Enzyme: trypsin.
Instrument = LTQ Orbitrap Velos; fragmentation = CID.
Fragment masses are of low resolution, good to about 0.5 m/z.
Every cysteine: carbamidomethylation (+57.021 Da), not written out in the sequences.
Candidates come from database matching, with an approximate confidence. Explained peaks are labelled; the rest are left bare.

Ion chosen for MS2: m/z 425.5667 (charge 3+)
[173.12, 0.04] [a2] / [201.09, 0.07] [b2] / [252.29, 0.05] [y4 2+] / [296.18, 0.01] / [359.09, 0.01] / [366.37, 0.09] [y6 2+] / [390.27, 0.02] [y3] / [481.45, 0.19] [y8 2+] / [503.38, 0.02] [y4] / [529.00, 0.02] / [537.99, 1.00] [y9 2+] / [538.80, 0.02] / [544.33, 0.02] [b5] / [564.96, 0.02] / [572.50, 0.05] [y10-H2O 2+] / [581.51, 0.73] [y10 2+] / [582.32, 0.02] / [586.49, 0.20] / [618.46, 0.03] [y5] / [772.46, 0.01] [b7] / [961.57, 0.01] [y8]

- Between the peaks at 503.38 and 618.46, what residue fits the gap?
  Between the peaks lies a gap of 115.08, matching aspartate (D), for which the residue mass is 115.03.

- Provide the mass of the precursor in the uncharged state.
  Take the m/z, subtract 1.00728, multiply what remains by 3, and you get 1273.678 Da.

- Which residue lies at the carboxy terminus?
  K = lysine.

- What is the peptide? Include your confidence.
  LSIDDLDIKDK (99%)

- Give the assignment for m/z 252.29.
  The m/z 252.29 peak is y4 2+, meaning the last 4 residues (IKDK), charge 2+.

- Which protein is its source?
  Phosphoglycerate kinase (PGKS, Q66PT2), residues 10 to 20.